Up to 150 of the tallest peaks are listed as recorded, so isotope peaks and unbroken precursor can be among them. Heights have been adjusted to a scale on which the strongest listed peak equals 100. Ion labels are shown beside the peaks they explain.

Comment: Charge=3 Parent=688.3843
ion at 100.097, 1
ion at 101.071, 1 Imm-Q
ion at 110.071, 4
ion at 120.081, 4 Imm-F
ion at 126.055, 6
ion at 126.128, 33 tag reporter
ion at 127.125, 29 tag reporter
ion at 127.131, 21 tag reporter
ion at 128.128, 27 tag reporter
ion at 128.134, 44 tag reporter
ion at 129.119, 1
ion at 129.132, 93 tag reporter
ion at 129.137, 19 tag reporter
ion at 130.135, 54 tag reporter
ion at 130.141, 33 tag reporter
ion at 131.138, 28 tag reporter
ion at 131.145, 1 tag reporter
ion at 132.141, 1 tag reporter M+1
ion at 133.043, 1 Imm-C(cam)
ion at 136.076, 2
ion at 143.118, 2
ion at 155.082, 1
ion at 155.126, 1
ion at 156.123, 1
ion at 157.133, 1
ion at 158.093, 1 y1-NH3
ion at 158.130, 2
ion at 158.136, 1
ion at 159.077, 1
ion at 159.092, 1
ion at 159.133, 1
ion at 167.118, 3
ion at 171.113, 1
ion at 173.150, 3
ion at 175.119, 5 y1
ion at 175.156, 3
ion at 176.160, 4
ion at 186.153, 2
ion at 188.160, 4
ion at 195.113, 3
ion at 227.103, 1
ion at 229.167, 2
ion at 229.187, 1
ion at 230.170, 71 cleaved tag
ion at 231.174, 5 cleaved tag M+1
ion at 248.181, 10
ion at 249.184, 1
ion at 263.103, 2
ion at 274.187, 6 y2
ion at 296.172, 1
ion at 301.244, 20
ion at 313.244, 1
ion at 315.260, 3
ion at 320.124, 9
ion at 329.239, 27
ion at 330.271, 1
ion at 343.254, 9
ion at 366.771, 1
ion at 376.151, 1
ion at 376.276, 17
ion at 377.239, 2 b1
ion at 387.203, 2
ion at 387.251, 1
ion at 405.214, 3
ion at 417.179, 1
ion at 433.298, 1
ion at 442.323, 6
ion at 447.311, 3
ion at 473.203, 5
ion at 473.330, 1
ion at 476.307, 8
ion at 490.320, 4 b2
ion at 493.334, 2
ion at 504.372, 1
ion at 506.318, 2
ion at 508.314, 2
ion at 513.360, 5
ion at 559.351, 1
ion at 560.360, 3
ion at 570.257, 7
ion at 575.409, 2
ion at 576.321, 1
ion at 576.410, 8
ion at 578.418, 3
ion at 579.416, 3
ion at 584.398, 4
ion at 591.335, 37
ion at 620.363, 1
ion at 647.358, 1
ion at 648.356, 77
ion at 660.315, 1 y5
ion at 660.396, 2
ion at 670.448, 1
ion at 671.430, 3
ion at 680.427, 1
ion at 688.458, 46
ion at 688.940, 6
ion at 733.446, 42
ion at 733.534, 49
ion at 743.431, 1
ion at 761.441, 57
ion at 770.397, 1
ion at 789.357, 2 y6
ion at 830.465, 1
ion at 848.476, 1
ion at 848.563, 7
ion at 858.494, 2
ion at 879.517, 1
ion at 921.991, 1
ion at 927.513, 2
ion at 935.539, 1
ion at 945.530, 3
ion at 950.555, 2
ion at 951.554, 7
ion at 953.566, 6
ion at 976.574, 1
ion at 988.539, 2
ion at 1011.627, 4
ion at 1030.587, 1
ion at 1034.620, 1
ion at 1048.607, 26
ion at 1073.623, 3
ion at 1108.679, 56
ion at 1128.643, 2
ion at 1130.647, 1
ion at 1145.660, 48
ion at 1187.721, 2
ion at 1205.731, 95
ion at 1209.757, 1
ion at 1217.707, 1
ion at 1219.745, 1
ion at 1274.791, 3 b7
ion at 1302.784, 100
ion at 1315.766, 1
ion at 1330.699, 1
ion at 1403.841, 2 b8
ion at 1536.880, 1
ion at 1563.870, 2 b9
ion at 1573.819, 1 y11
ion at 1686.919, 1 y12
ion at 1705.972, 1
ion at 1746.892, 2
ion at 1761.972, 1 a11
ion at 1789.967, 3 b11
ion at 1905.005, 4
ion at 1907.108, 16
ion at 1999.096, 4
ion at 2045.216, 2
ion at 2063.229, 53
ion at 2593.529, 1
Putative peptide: (tmt)-FLAQLK(tmt)DEC(cam)PEVR
P(correct): 0.25
Other candidates: none
Observed mass: 2062.131 Da

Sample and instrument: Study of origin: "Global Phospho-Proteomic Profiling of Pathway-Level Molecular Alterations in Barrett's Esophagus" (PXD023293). Species: Homo sapiens. The digest was prepared with trypsin. Instrument: Q Exactive HF-X. Note that fragments of known charge are reported as if singly charged.